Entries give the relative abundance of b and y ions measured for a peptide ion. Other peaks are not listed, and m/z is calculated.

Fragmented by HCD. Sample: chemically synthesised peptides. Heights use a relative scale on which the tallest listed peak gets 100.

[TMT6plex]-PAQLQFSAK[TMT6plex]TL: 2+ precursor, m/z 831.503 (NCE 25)
398.260  45 "b2", 526.319  57 "b3", 590.407  20 "y3",
639.403  38 "b4", 661.445  12 "y4", 715.432  100 "b9(2+)",
748.477  33 "y5", 765.956  77 "b10(2+)", 767.461  38 "b5",
895.545  30 "y6", 914.530  14 "b6", 1023.604  38 "y7",
1136.688  25 "y8", 1264.746  16 "y9"

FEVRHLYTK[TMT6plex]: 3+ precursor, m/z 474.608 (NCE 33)
277.118  14 "b2", 335.177  19 "b5(2+)", 376.276  62 "y1",
391.719  19 "b6(2+)", 445.768  4 "y5(2+)", 473.251  7 "b7(2+)",
477.323  100 "y2", 523.819  12 "y6(2+)", 532.288  16 "b4",
573.353  69 "y7(2+)", 637.875  61 "y8(2+)", 640.387  67 "y3",
669.347  69 "b5", 753.471  7 "y4", 782.431  20 "b6",
890.530  4 "y5"

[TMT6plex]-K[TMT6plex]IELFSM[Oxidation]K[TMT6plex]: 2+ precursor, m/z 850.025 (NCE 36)
376.276  59 "y1", 471.823  4 "b4(2+)", 523.311  7 "y2",
545.357  8 "b5(2+)", 587.428  100 "b1", 588.873  6 "b6(2+)",
610.343  12 "y3", 662.391  2 "b7(2+)", 700.512  39 "b2",
757.412  8 "y4", 829.555  76 "b3", 870.496  8 "y5",
942.639  54 "b4", 999.538  11 "y6", 1089.707  51 "b5",
1112.622  16 "y7", 1176.739  36 "b6", 1323.775  7 "b7"

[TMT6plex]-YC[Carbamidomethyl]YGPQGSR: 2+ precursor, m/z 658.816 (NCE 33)
175.119  92 "y1", 262.151  7 "y2", 319.172  21 "y3",
393.234  85 "b1", 447.231  3 "y4", 544.284  22 "y5",
553.264  69 "b2", 601.305  50 "y6", 716.328  47 "b3",
764.369  34 "y7", 773.349  100 "b4", 870.402  4 "b5",
924.399  60 "y8", 998.460  35 "b6", 1055.482  14 "b7",
1142.514  19 "b8"

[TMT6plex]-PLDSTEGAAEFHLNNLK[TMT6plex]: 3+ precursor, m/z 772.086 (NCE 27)
376.276  28 "y1", 440.307  4 "b2", 484.298  53 "y6(2+)",
489.360  13 "y2", 555.334  31 "b3", 557.832  47 "y7(2+)",
603.403  21 "y3", 622.353  8 "y8(2+)", 642.366  1 "b4",
657.872  5 "y9(2+)", 693.391  2 "y10(2+)", 717.446  78 "y4",
721.901  9 "y11(2+)", 742.865  100 "b12(2+)", 786.423  3 "y12(2+)",
799.407  58 "b13(2+)", 830.530  49 "y5", 836.946  1 "y13(2+)",
856.428  17 "b14(2+)", 872.456  8 "b6", 880.462  26 "y14(2+)",
913.450  11 "b15(2+)", 929.478  5 "b7", 937.976  3 "y15(2+)",
967.589  14 "y6", 969.992  12 "b16(2+)", 1000.515  7 "b8",
1071.552  8 "b9", 1114.657  3 "y7", 1200.595  20 "b10",
1243.700  2 "y8", 1347.663  16 "b11"

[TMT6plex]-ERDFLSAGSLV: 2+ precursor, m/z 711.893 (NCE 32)
118.086  2 "y1", 231.170  16 "y2", 375.224  3 "y4",
445.750  5 "b5(2+)", 489.266  8 "b6(2+)", 524.785  7 "b7(2+)",
553.296  22 "b8(2+)", 596.812  100 "b9(2+)", 630.341  23 "b3",
653.354  59 "b10(2+)", 793.445  3 "y8", 890.493  5 "b5",
977.525  3 "b6", 1048.562  5 "b7", 1105.584  6 "b8",
1192.616  19 "b9", 1305.700  3 "b10"

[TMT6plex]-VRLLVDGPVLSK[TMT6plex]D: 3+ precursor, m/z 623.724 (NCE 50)
134.045  2 "y1", 243.174  74 "b2(2+)", 299.716  18 "b3(2+)",
329.239  29 "b1", 356.258  19 "b4(2+)", 405.792  14 "b5(2+)",
463.305  100 "b6(2+)", 485.340  24 "b2", 491.303  27 "y2",
491.816  36 "b7(2+)", 540.342  30 "b8(2+)", 578.335  69 "y3",
589.877  2 "b9(2+)", 598.424  12 "b3", 691.419  40 "y4",
711.508  16 "b4", 790.487  10 "y5", 810.576  11 "b5",
925.603  60 "b6", 944.561  5 "y7", 982.625  23 "b7"